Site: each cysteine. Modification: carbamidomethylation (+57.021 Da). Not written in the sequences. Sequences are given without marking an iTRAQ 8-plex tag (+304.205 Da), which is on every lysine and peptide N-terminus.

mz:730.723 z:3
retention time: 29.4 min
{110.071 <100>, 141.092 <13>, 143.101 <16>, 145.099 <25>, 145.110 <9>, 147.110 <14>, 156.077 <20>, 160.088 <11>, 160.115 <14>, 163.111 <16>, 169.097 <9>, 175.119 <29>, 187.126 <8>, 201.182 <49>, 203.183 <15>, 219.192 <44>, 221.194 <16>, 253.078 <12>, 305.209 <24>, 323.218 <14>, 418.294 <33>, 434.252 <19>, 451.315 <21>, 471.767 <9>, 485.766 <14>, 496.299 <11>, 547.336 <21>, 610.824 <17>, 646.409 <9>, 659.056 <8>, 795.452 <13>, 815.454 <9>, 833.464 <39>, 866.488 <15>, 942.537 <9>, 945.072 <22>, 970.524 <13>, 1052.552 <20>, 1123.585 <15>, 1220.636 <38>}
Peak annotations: 175.119 [y1 +R], 496.299 [y4 +AIH], 795.452 [y7 +GLE], 866.488 [y8 +A], 1052.552 [y10 +GE], 1123.585 [y11 +A], 1220.636 [y12 +P], 610.824 [y12++], 418.294 [b1 +I], 547.336 [b2 +E], 833.464 [b5 +GTQ], 970.524 [b6 +H], 485.766 [b6++], 815.454 [b5-H2O], 942.537 [a6], 169.097 [int(PA)], 110.071 [imm(H)]
Suggested sequence: IEGTQHPAGEAGLEAIHR - secure, 99%
Modified residues: only the fixed ones; Theoretical neutral mass: 2189.1496 Da; Bond coverage: 10 of 17; From protein: I-connectin (C7M84_016128, A0A423SNX9); Protein positions: 130-147; Observed mass: 2189.147 Da; Specificity: one end was not made by the enzyme; Order taken from the database: G3-Q5, G9-E10, G12-E14, A15-H17

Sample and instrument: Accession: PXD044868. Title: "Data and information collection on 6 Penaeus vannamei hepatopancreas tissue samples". The sample is from Penaeus vannamei. Sample conditions: material: hepatopancreas; treatment: white spot syndrome virus infection; time: 12 h post infection. The digesting enzyme was trypsin. Note that the instrument was Q Exactive HF.